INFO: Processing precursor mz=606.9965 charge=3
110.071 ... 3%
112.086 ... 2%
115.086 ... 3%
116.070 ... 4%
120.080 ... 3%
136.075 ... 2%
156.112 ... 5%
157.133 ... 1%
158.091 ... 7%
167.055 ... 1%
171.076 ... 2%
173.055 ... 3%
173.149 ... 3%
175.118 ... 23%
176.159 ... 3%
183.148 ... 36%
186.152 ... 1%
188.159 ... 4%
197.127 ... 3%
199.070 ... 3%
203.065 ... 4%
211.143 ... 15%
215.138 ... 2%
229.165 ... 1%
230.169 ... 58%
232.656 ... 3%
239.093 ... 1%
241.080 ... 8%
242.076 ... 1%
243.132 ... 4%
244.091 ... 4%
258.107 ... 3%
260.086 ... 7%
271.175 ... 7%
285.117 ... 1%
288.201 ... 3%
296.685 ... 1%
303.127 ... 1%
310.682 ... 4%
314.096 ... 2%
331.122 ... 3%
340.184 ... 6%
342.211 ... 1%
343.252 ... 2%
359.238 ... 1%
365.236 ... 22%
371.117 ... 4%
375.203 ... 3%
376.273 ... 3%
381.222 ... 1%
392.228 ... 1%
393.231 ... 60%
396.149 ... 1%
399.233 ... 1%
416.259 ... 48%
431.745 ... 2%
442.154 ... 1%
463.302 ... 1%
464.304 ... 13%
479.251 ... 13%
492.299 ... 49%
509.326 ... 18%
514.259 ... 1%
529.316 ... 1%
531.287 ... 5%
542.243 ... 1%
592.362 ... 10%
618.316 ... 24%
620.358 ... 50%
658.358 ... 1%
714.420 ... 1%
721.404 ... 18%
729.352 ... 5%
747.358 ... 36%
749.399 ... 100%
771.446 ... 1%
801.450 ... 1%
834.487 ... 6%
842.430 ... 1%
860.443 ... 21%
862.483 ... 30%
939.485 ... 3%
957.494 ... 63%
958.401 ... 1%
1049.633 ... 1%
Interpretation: (tmt)-YVQELPLESDGALR (99%)
PTMs: a TMT 6/10/11-plex tag on the N-terminus
Theoretical neutral mass: 1817.9726 Da
Order not fixed by the main ion series: none
Annotated peaks: 175.118 is y1; 288.201 is y2; 359.238 is y3; 416.259 is y4; 531.287 is y5; 618.316 is y6; 747.358 is y7; 860.443 is y8; 957.494 is y9; 479.251 is y9++; 393.231 is b1; 492.299 is b2; 620.358 is b3; 749.399 is b4; 862.483 is b5; 158.091 is y1-NH3; 271.175 is y2-NH3; 342.211 is y3-NH3; 399.233 is y4-NH3; 514.259 is y5-NH3; 729.352 is y7-H2O; 842.430 is y8-H2O; 939.485 is y9-H2O; 365.236 is a1; 464.304 is a2; 592.362 is a3; 721.404 is a4; 834.487 is a5; 173.055 is int(DG); 183.148 is int(LP-CO); 203.065 is int(SD); 211.143 is int(LP); 215.138 is int(EL-CO); 242.076 is int(SDG-H2O); 243.132 is int(EL); 244.091 is int(DGA); 258.107 is int(QE); 260.086 is int(SDG); 331.122 is int(SDGA); 340.184 is int(ELP); 542.243 is int(PLESD); 112.086 is imm(R-NH3); 136.075 is imm(Y); 230.169 is tag ion

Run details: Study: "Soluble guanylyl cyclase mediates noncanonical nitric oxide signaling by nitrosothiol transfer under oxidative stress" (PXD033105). The study covers Mus musculus and Rattus norvegicus. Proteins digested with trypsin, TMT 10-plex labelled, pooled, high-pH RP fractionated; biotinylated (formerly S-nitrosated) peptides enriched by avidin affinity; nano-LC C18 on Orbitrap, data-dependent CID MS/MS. Digestion was done with trypsin. Recorded on Q Exactive HF.